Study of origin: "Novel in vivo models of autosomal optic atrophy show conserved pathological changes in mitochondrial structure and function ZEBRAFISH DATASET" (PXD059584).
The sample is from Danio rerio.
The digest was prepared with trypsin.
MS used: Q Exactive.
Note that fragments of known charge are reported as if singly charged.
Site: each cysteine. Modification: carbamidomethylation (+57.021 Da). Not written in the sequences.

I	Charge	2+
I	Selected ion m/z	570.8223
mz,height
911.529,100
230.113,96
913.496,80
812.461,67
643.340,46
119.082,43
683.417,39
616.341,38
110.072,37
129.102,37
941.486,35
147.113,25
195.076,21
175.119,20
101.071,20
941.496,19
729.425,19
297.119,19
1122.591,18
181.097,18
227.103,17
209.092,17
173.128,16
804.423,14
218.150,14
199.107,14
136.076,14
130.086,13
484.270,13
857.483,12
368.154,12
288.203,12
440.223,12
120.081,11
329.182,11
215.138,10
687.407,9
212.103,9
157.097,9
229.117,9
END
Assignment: TQVEILPQGR
ID confidence: highly likely
Mass error: +0.2 ppm
Bond coverage: 4 of 9
Neutral mass: 1139.630 Da
Residues the ladder does not order: T1-Q2, I5-G9
Peak identities:
175.119	y1
683.417	y6
812.461	y7
911.529	y8
230.113	b2
329.182	b3
212.103	b2-H2O
101.071	immonium Q